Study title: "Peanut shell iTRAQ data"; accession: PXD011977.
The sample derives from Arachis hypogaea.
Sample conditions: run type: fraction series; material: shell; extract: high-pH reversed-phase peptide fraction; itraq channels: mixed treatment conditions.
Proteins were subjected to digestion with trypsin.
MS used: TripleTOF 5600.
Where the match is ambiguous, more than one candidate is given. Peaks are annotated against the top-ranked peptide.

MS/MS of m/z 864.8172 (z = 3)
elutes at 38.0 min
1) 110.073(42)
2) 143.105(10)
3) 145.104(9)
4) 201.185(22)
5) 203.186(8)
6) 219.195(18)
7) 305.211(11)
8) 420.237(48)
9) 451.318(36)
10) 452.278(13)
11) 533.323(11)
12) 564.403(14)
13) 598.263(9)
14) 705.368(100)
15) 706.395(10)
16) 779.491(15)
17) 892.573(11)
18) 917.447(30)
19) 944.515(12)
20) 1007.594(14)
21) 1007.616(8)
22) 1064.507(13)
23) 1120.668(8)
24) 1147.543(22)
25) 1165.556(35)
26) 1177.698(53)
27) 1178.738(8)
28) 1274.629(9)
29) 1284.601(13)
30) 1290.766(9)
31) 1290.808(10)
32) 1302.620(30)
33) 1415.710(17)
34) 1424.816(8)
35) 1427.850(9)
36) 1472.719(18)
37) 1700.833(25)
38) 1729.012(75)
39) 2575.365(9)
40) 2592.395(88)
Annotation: 110.073 imm(H) | 305.211 tag ion | 420.237 b1+ | 451.318 y1+ | 533.323 b2+ | 564.403 y2+ | 598.263 int. PDFTH | 705.368 b4+ | 779.491 y4+ | 892.573 y5+ | 917.447 b6+ | 944.515 y14++ | 1007.594 y6+ | 1064.507 b7+ | 1120.668 y7+ | 1147.543 b8-H2O+ | 1165.556 b8+ | 1177.698 y8+ | 1274.629 a9+ | 1284.601 b9-H2O+ | 1290.808 y9+ | 1302.620 b9+ | 1415.710 b10+ | 1427.850 y10+ | 1472.719 b11+ | 1700.833 b13+ | 2592.395 parent+
Peptide call: (+304.21)-DIGDPDFTHIGIDINTLK(+304.21) (99%)
Mods: an iTRAQ 8-plex tag on the N-terminus and an iTRAQ 8-plex tag on K18
Chemical formula: C102[13C]14H186N28[15N]2O36
Theoretical neutral mass: 2591.4056 Da
Share of listed intensity explained: 77%
Observed mass: 2591.430 Da